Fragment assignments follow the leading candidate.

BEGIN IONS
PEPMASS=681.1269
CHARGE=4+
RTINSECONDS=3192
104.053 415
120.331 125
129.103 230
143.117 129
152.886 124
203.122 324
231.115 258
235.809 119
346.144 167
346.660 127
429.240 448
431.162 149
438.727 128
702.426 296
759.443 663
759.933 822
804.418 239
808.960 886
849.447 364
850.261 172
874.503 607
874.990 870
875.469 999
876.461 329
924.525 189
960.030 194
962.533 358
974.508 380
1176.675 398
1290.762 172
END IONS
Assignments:
y4 429.240
y7 +KEY 849.447
y8 +L 962.533
y10 +TI 1176.675
y13(2+) +DII 759.443
y14(2+) +V 808.960
y15(2+) +M 874.503
b8 804.418
b10 +AV 974.508
y1-H2O 129.103
internal-VM-CO 203.122
internal-VM 231.115
internal-MVD 346.144
imm M 104.053
ID: SSIKAESTAVMVDIITILKEYPNAK
How sure: 0.90
Mods: none; Molecular formula: C121H205N29O39S; Matched intensity: 54%; Bond coverage: 8 of 24; Organism: Cellulophaga lytica; Order not fixed by the main ion series: S1-T8, A9-V10, D13-I15, T16-I17, K19-Y21, P22-K25

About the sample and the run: Organisms in this study: Cellulophaga lytica and Pseudosulfitobacter pseudonitzschiae. Conditions of this sample: material: cells from agar colonies; medium: RMAR agar (1.2% agar). The sample was digested using trypsin. Fragmentation by HCD; spectra measured on Orbitrap Exploris 480.